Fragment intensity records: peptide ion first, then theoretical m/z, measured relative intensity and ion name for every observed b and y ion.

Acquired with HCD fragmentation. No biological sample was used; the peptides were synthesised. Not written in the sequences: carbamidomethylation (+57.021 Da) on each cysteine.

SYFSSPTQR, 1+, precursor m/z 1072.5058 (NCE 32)
175.119:100% y1,
251.103:29% b2,
303.178:29% y2,
398.171:25% b3,
485.203:19% b4,
501.278:70% y4,
588.310:36% y5,
822.410:24% y7

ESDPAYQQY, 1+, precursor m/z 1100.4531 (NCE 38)
182.081:100% y1,
217.082:4% b2,
310.140:29% y2,
332.109:47% b3,
429.162:18% b4,
438.198:5% y3,
500.199:56% b5,
663.262:35% b6,
769.352:4% y6,
791.321:8% b7

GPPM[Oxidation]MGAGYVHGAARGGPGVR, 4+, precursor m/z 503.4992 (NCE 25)
155.081:17% b2,
175.119:2% y1,
214.634:1% y4++,
252.134:2% b3,
345.525:5% y11+++,
378.548:1% y12+++,
399.170:1% b4,
449.254:7% y10++,
451.909:2% y14+++,
475.588:3% y15+++,
494.596:10% y16+++,
517.784:8% y11++,
530.210:2% b5,
538.276:7% y17+++,
557.744:1% b11++,
567.318:3% y12++,
587.287:6% y18+++,
619.638:100% y19+++,
648.850:2% y13++,
677.360:4% y14++,
712.879:2% y15++,
741.390:4% y16++,
806.910:7% y17++

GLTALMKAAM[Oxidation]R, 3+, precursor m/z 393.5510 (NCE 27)
171.113:25% b2,
175.119:7% y1,
197.099:1% y3++,
232.618:3% y4++,
272.160:5% b3,
296.665:11% y5++,
322.154:2% y2,
343.198:1% b4,
362.186:22% y6++,
393.191:9% y3,
418.728:44% y7++,
454.246:40% y8++,
464.229:35% y4,
504.770:100% y9++,
561.312:1% y10++,
592.324:27% y5,
715.417:1% b7,
723.364:20% y6,
836.448:6% y7

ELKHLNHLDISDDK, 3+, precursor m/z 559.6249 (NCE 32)
147.113:34% y1,
243.134:3% b2,
262.140:100% y2,
377.167:4% y3,
436.741:6% b7++,
464.199:21% y4,
471.730:15% y8++,
493.283:17% b8++,
528.751:11% y9++,
550.796:13% b9++,
577.283:30% y5,
585.293:10% y10++,
621.372:4% b5,
653.823:47% y11++,
692.310:65% y6,
708.367:18% b12++,
717.870:13% y12++,
765.881:9% b13++,
805.394:30% y7,
872.474:3% b7,
942.453:8% y8,
1056.496:4% y9

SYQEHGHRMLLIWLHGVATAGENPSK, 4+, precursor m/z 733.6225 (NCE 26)
147.113:7% y1,
234.145:1% y2,
251.103:2% b2,
331.198:4% y3,
445.241:2% y4,
498.226:2% b8++,
551.277:1% b13+++,
563.746:1% b9++,
574.283:1% y5,
584.291:4% y12++,
620.288:4% b10++,
631.305:3% y6,
634.658:2% b15+++,
645.263:1% b5,
653.665:9% b16+++,
676.830:3% b11++,
686.688:7% b17+++,
698.382:1% y19+++,
702.342:5% y7,
710.367:7% b18+++,
733.372:65% b12++,
733.873:100% y14++,
763.076:1% y21+++,
803.389:5% y8,
808.762:2% y22+++,
826.412:5% b13++,
829.750:1% b22+++,
851.776:1% y23+++,
867.764:2% b23+++,
874.427:8% y9,
882.954:8% b14++,
894.462:4% y24+++,
973.495:2% y10,
979.994:1% b16++,
1030.516:8% y11,
1167.575:2% y12,
1301.143:1% b23++

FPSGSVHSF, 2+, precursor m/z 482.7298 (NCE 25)
166.086:9% y1,
245.126:14% y4++,
245.128:14% b2,
253.118:13% y2,
332.160:2% b3,
356.674:8% b7++,
360.669:2% y7++,
389.182:1% b4,
390.177:5% y3,
400.190:21% b8++,
409.196:100% y8++,
489.246:1% y4,
575.282:2% b6,
576.278:2% y5,
633.299:7% y6,
712.341:6% b7,
720.331:39% y7,
799.373:3% b8,
817.384:15% y8

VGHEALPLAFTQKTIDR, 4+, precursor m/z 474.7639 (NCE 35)
157.097:4% b2,
175.119:72% y1,
212.103:18% b4++,
247.622:3% b5++,
254.149:3% y6+++,
294.156:16% b3,
316.690:4% y5++,
352.690:22% b7++,
380.719:3% y6++,
403.230:17% y3,
409.232:3% b8++,
423.199:19% b4,
430.579:21% y11+++,
431.243:39% y7++,
494.236:66% b5,
504.278:68% y4,
504.777:39% y8++,
540.296:100% y9++,
596.838:46% y10++,
607.320:92% b6,
632.373:51% y5,
645.364:45% y11++,
704.373:6% b7,
760.431:28% y6,
861.465:38% b16++,
861.479:38% y7,
1008.547:19% y8,
1079.584:21% y9,
1192.668:4% y10